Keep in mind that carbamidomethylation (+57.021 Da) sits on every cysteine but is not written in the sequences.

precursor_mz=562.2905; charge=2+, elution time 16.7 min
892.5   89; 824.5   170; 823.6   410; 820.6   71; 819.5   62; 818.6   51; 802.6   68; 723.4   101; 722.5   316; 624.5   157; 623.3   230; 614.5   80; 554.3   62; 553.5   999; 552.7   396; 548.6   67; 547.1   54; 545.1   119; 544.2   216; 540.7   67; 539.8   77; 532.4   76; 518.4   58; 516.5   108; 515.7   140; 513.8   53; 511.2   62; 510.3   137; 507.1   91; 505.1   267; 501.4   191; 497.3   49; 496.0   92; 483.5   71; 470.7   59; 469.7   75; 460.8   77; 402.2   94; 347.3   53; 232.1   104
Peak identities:
mz,ion
232.1,y2
347.3,y3
510.3,y4
623.3,y5
722.5,y6
823.6,y7
505.1,y9²⁺
402.2,b4
501.4,b5
614.5,b6
892.5,b8
496.0,y9-H2O²⁺
553.5,p-H2O²⁺
511.2,y4 M+1
723.4,y6 M+1
824.5,y7 M+1
Likeliest peptide: DGKTVLYDGR
P(correct): 99%
Chemical formula: C48H78N14O17
Calculated mass: 1122.5669 Da
Mass error: -0.4 ppm
Intensity explained: 59%
Protein's organism: Staphylococcus aureus
Observed mass: 1122.566 Da
Order taken from the database: G2-K3, G9-R10

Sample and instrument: The specimen is from Staphylococcus aureus. Sample details: genotype: wild type; treatment: albumin bait; extract: albumin pull-down. Proteolytic enzyme: trypsin. How were the spectra acquired? On LTQ Orbitrap Elite, using CID. Fragment tolerance: 0.5 m/z.